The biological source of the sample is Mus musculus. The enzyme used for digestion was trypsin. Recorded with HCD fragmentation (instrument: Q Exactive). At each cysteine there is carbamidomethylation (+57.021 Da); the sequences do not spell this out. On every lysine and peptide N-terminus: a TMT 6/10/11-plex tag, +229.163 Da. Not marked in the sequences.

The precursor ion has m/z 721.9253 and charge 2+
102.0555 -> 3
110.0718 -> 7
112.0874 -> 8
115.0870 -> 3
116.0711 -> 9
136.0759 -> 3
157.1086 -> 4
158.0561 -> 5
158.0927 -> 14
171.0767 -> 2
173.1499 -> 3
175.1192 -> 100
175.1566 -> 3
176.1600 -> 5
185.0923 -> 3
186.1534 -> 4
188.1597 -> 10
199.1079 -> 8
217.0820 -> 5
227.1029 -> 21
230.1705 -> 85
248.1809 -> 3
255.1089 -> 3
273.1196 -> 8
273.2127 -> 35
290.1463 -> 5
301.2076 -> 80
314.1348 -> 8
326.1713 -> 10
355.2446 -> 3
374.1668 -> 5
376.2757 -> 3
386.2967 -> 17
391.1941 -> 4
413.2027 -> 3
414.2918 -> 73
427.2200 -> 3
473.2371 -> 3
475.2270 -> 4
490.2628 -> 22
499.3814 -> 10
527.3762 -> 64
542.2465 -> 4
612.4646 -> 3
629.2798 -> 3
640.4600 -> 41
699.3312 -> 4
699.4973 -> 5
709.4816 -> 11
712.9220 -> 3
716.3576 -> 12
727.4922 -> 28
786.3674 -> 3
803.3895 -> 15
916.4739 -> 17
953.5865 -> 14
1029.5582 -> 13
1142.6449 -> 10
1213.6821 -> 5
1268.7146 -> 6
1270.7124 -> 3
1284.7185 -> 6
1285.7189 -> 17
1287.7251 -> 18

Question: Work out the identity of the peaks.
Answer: 175.1192 y1 +R, 290.1463 y2 +D, 391.1941 y3 +T, 490.2628 y4 +V, 716.3576 y6 +PE, 803.3895 y7 +S, 916.4739 y8 +L, 1029.5582 y9 +L, 1142.6449 y10 +L, 301.2076 b1 +A, 414.2918 b2 +L, 527.3762 b3 +L, 640.4600 b4 +L, 727.4922 b5 +S, 953.5865 b7 +PE, 157.1086 y1-H2O, 158.0927 y1-NH3, 273.1196 y2-NH3, 374.1668 y3-NH3, 473.2371 y4-NH3, 699.3312 y6-NH3, 786.3674 y7-NH3, 709.4816 b5-H2O, 273.2127 a1, 386.2967 a2, 499.3814 a3, 612.4646 a4, 699.4973 a5, 712.9220 precursor-H2O^2, 185.0923 SP internal, 199.1079 PE-CO internal, 217.0820 TD internal, 227.1029 PE internal, 314.1348 SPE internal, 326.1713 PEV internal, 413.2027 SPEV internal, 427.2200 LSPE internal, 542.2465 PEVTD internal, 102.0555 E immonium, 112.0874 R-NH3 immonium, 230.1705 cleaved tag

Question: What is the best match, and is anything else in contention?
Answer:
1. ALLLSPEVTDR - 99%